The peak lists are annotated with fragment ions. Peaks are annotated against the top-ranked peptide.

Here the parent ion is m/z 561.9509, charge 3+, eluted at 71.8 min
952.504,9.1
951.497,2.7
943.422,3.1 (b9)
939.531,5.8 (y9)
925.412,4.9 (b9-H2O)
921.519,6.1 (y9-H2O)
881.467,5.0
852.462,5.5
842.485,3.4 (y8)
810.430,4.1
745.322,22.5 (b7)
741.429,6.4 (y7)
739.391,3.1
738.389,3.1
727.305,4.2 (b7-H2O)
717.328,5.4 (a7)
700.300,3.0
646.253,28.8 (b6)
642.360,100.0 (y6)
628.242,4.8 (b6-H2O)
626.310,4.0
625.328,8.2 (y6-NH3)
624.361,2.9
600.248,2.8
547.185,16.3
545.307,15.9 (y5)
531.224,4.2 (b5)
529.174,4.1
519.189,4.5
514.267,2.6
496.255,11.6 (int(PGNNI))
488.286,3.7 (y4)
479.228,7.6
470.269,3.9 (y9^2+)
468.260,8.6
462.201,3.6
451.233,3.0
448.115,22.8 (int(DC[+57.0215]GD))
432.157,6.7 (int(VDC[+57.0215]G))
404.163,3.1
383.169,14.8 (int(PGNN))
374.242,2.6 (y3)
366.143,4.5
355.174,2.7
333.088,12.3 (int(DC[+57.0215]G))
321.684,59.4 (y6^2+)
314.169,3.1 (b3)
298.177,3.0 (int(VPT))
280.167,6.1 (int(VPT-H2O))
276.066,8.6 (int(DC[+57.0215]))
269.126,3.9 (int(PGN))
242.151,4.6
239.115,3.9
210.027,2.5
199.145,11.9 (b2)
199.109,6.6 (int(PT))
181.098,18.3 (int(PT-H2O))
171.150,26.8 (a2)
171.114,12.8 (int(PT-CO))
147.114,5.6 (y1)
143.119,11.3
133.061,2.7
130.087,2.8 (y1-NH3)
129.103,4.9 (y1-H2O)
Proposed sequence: VVDC[+57.0215]GDVPTVPGNNIK
Est. probability: 0.99
PTMs: carbamidomethylation on C4 | Calculated monoisotopic mass: 1682.8298 Da | Mass error: +0.7 ppm | Share of listed intensity explained: 78% | Measured neutral mass: 1682.831 Da | Residues the ladder does not order: C4-G5, N14-I15

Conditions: For digestion, trypsin was used. Recorded on Q Exactive.